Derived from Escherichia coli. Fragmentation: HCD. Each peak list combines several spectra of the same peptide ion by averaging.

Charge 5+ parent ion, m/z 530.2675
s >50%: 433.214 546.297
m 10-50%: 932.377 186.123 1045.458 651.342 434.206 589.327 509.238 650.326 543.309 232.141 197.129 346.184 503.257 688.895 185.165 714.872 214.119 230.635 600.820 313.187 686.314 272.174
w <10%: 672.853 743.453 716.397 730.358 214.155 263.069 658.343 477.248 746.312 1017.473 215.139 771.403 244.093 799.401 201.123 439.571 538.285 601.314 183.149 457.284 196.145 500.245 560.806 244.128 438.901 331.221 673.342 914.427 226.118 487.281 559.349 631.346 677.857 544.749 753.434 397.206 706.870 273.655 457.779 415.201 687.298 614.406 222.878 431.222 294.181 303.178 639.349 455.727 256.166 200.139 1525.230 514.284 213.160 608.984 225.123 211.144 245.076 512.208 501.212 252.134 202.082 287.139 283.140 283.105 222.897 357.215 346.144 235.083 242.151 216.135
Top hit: QINNHNANEAINHGFALVTEERR (probable, 90%)
PTMs: none
Formula: C111H175N39O37
Calculated monoisotopic mass: 2646.3011 Da
Matched intensity: 14%
Organism: Escherichia coli
Residues the ladder does not order: Q1-I2, N3-E9, H13-G14, A16-T19
Explained peaks:
ion	m/z
y2 +RR	331.221
y3^2 +E	230.635
y4 +E	589.327
y8^2	487.281
y9^2 +F	560.806
y11^3 +HG	438.901
y12^2 +N	714.872
y13^2 +I	771.403
y14^3 +A	538.285
b2 +QI	242.151
y5-NH3	673.342
b2-NH3	225.123
b9-H2O	1017.473
b9-H2O^2	509.238
b10-H2O^2	544.749
a2	214.155